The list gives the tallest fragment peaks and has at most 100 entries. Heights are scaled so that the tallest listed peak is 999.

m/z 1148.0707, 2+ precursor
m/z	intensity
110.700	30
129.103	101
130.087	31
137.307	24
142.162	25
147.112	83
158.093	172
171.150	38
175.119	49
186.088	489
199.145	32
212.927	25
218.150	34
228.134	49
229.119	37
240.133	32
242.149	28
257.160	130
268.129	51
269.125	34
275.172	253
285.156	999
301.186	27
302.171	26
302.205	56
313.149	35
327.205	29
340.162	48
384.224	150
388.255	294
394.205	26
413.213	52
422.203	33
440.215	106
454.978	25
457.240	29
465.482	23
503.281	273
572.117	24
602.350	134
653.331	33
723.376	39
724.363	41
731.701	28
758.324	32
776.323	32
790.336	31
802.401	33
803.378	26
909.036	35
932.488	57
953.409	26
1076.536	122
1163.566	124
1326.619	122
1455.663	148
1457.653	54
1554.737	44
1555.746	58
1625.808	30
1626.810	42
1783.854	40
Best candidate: NAVVQGTAVEYSGSGC(cam)LVDIGAK
Assignment confidence: high, 99%
PTMs: carbamidomethylation on C16
Explained intensity: 79%
Bond coverage: 16 of 22
Species: Phaeodactylum tricornutum
Order not shown by the fragments: N1-A2, G6-A8, G13-S14, G15-L17
Peak assignments: b3 at 285.156, b2 at 186.088, y4 at 388.255, y5 at 503.281, y3 at 275.172, a2 at 158.093, b4 at 384.224, y14 at 1455.663, y6 at 602.350, a3 at 257.160, y12 at 1163.566, y13 at 1326.619, y11 at 1076.536, y1-H2O at 129.103, y1 at 147.112, y15 13C at 1555.746, y9 at 932.488, b3-NH3 at 268.129, VQ internal at 228.134, y15 at 1554.737, b8-NH3 at 724.363, y18 at 1783.854, b8-H2O at 723.376, VV-CO internal at 171.150, VE internal at 229.119, y2 at 218.150, b7-NH3 at 653.331, VV internal at 199.145, y1-NH3 at 130.087, VVQ internal at 327.205, IGA internal at 242.149

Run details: This one is from Phaeodactylum tricornutum. Conditions of this sample: strain: Pt1 CCMP2561; material: cells; time: 7 days. Protease: trypsin. MS instrument: Q Exactive HF | fragmentation: HCD.